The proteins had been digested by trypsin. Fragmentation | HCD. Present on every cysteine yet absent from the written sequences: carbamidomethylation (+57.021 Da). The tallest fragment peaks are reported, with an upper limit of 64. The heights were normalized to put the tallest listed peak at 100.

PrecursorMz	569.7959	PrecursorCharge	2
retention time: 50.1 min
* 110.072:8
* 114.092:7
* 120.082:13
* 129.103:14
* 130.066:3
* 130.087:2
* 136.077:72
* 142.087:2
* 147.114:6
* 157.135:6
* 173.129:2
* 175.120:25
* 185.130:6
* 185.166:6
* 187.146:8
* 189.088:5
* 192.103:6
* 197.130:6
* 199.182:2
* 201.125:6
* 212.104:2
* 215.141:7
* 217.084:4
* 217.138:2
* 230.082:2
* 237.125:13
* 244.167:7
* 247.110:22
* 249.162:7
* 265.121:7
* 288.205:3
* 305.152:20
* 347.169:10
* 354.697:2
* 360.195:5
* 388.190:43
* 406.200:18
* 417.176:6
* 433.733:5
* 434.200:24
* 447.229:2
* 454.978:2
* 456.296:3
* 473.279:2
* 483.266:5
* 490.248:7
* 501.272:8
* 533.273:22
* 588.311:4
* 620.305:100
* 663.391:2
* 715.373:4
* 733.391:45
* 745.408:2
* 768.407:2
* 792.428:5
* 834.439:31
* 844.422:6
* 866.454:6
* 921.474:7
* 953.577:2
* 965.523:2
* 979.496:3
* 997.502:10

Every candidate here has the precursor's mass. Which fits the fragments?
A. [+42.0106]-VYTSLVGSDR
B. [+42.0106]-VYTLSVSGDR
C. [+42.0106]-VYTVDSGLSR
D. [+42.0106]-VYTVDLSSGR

B, that is, [+42.0106]-VYTLSVSGDR. Matched b and y fragment ions: 9 for A, 12 for B, 8 for C and 8 for D.

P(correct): 0.99
Assignments: a1 (114.092), imm. Y (136.077), b1 (142.087), int LS-CO (173.129), y1 (175.120), int TL-CO (187.146), int TL-H2O (197.130), int LS (201.125), int TL (215.141), int YT-CO (237.125), int YT-H2O (247.110), int YT (265.121), b2 (305.152), y3 (347.169), b3-H2O (388.190), b3 (406.200), y4-NH3 (417.176), y4 (434.200), y9-H2O 2+ (490.248), b4-H2O (501.272), y5 (533.273), b5-H2O (588.311), y6 (620.305), y7-H2O (715.373), y7 (733.391), b7 (792.428), y8 (834.439), y9-H2O (979.496), y9 (997.502)